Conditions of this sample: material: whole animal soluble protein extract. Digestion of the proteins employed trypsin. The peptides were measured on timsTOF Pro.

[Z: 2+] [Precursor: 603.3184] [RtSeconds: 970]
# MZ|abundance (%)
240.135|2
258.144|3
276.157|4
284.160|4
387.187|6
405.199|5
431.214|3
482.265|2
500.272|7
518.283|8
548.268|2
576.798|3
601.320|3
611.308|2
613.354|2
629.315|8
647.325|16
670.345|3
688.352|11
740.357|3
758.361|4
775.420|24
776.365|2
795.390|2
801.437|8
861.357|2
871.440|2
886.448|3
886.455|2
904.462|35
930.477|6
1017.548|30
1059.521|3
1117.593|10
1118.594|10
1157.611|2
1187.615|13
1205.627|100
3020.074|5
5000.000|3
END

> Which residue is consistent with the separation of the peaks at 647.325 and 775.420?
Between the peaks lies a gap of 128.095, matching lysine (K), for which the residue mass is 128.095.

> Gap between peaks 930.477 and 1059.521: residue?
The match is glutamate (E): gap 129.044, residue mass 129.043.

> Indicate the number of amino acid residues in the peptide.
Its length is 10 residues.

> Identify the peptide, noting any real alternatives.
STIEKEIEEK (firm, 99%)

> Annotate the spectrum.
1205.627 → parent
904.462 → y7
1017.548 → y8
775.420 → y6
647.325 → y5
688.352 → b6
1118.594 → y9
629.315 → y5-H2O
518.283 → y4
801.437 → b7
500.272 → y4-H2O
387.187 → y3-H2O
930.477 → b8
405.199 → y3
284.160 → b3-H2O
276.157 → y2
258.144 → y2-H2O
1059.521 → b9
431.214 → b4
670.345 → b6-H2O
886.455 → y7-H2O

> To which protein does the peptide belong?
Endoplasmic reticulum chaperone BIP (IZO911_LOCUS1983, A0A818W778, Adineta steineri), residues 594 to 603 (shared; other genes: 2).

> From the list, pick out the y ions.
y2, y3, y4, y5, y6, y7, y8 and y9.

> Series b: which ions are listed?
b4, b6, b7, b8 and b9.

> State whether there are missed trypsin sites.
The enzyme failed to cut after K5, giving a count of 1.